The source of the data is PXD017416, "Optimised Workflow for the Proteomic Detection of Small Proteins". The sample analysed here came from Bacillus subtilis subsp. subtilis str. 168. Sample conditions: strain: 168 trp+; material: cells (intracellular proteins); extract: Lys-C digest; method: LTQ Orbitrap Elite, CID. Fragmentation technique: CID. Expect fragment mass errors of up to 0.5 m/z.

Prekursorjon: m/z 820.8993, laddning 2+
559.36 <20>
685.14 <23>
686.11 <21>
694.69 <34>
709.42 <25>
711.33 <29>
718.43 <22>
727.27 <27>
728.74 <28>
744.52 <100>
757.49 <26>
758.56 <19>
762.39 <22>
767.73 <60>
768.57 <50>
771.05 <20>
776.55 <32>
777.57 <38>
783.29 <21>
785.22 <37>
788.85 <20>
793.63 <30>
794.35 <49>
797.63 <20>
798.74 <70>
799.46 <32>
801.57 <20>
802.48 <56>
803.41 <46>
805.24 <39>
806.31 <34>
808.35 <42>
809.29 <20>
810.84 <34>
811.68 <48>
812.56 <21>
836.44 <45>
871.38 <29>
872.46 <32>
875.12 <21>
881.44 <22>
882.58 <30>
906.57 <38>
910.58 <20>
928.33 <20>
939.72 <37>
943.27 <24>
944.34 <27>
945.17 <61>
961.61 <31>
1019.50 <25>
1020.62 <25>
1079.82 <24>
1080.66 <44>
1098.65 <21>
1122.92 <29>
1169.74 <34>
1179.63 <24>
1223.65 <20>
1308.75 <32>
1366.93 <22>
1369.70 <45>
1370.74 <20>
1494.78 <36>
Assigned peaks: y7 at 836.44, y9 at 1098.65, y10 at 1169.74, y12 at 1369.70, b8 at 961.61, b10 at 1179.63, b11 at 1308.75, b13 at 1494.78, prec-H2O^2 at 811.68, y12 13C at 1370.74
Hits: {"[Carbamidomethyl]-TIAEAFDRAFEADK": 0.55, "something else": 0.45}